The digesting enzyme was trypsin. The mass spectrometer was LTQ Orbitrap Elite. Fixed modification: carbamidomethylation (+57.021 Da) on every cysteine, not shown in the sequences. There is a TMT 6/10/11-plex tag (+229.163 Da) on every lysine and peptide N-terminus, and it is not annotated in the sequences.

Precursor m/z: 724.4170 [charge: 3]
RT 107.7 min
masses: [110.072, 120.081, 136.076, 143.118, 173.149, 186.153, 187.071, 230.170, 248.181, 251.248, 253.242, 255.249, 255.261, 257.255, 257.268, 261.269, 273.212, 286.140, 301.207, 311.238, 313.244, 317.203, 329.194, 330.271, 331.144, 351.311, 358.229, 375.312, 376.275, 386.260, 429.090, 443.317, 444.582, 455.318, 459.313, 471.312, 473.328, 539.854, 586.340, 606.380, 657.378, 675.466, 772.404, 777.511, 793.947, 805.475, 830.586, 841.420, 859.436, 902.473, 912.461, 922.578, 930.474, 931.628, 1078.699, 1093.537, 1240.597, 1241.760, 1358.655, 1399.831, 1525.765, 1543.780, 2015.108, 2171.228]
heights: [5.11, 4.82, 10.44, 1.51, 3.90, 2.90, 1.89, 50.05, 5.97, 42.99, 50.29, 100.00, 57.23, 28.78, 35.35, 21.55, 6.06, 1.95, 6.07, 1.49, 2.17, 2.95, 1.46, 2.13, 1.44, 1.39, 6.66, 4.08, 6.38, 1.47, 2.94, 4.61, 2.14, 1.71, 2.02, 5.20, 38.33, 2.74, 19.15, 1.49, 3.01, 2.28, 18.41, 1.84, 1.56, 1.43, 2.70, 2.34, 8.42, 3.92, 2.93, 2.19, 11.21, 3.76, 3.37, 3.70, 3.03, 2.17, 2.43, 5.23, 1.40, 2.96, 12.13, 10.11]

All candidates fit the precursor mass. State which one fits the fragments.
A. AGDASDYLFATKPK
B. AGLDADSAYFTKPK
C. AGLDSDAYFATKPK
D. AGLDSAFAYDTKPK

Selected: B, AGLDADSAYFTKPK. The matched b and y ions number 7 for A, 18 for B, 10 for C and 9 for D.

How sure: 0.99
Assigned peaks: 376.275 -> y1; 473.328 -> y2; 830.586 -> y3; 931.628 -> y4; 1078.699 -> y5; 539.854 -> y5^2; 1241.760 -> y6; 1399.831 -> y8; 301.207 -> b1; 358.229 -> b2; 471.312 -> b3; 586.340 -> b4; 657.378 -> b5; 772.404 -> b6; 859.436 -> b7; 930.474 -> b8; 1093.537 -> b9; 1240.597 -> b10; 455.318 -> y2-H2O; 841.420 -> b7-H2O; 912.461 -> b8-H2O; 273.212 -> a1; 443.317 -> a3; 902.473 -> a8; 2171.228 -> parent; 286.140 -> int GLD; 606.380 -> int FTK; 120.081 -> imm(F); 136.076 -> imm(Y); 230.170 -> tag ion